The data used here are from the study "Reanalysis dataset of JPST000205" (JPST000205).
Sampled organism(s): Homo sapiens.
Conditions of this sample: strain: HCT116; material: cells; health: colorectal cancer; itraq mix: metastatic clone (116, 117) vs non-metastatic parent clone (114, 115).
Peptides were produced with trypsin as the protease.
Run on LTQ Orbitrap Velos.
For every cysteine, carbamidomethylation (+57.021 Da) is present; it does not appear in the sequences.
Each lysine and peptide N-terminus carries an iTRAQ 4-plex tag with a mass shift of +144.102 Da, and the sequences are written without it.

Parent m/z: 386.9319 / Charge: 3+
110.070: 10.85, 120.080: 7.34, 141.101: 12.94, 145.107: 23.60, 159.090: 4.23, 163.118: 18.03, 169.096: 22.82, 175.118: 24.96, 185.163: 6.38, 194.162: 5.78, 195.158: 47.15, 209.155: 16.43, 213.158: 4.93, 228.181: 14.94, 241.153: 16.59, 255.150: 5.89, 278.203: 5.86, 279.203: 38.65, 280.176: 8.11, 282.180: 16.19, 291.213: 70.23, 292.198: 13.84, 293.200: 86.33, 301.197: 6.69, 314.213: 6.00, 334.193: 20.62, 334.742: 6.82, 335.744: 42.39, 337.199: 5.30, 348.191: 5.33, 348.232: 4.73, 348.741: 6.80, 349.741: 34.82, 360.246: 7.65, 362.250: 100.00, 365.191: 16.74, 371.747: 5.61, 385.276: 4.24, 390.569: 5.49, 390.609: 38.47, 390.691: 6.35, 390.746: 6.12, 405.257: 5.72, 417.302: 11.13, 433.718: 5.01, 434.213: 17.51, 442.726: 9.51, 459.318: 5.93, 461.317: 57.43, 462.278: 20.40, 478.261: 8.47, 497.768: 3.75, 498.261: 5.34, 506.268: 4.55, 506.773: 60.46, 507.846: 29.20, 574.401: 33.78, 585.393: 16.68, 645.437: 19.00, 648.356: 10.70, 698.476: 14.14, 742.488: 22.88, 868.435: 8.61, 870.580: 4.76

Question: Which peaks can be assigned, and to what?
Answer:
m/z 141.101: int(PA-CO)
m/z 145.107: whole tag
m/z 169.096: int(PA)
m/z 185.163: int(LV-CO)
m/z 209.155: b1++
m/z 213.158: int(LV)
m/z 282.180: int(PAL)
m/z 291.213: y1+
m/z 293.200: b3++
m/z 349.741: b4++
m/z 362.250: y2+
m/z 371.747: y6++
m/z 417.302: b1+
m/z 461.317: y3+
m/z 574.401: y4+
m/z 585.393: b3+
m/z 645.437: y5+
m/z 698.476: b4+
m/z 742.488: y6+

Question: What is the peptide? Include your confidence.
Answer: KPALVAK
Est. probability: 90%
Also possible: none in contention